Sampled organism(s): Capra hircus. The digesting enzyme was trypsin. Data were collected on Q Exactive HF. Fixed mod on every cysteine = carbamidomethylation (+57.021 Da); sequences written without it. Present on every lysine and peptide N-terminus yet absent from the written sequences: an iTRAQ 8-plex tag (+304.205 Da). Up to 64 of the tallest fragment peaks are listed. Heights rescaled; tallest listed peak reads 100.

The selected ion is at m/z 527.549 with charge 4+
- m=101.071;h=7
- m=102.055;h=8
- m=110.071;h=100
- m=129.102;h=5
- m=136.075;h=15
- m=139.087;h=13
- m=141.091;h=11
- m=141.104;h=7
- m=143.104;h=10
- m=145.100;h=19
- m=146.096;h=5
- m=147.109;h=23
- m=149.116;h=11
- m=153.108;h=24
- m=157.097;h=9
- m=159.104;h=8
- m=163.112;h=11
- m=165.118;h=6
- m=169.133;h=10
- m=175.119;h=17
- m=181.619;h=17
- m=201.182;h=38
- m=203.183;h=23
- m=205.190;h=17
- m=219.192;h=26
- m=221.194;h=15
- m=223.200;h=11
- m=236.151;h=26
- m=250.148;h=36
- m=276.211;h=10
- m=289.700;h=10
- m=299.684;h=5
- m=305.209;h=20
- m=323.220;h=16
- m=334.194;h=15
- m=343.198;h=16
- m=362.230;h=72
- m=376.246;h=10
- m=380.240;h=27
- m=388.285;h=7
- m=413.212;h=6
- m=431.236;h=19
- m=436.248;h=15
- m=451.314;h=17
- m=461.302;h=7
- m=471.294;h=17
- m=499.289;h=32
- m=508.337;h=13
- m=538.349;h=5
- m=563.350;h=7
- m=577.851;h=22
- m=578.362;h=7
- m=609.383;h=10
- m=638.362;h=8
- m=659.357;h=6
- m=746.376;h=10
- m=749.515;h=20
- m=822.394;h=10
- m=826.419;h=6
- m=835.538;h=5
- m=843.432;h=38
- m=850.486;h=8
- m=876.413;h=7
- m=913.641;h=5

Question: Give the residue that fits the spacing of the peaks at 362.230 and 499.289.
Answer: The gap amounts to 137.059; the matching residue is histidine (H) at residue mass 137.059.

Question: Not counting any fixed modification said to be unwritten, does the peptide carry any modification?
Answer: No, there is none to report.

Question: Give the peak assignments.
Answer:
m/z 175.12: y1 +R
m/z 431.24: y3 +QQ
m/z 659.36: y5 +LD
m/z 746.38: y6 +S
m/z 843.43: y7 +P
m/z 638.36: y8++ +K
m/z 362.23: b1 +G
m/z 499.29: b2 +H
m/z 250.15: b2++
m/z 299.68: b3++ +V
m/z 343.20: b4++ +S
m/z 826.42: y7-NH3
m/z 413.21: y7-H2O++
m/z 334.19: b4-H2O++
m/z 471.29: a2
m/z 101.07: imm(Q)
m/z 110.07: imm(H)

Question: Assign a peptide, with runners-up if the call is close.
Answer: GHVSFKPSLDQQR
How sure: 99%

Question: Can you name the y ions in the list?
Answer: y1, y3, y5, y6, y7 and y8.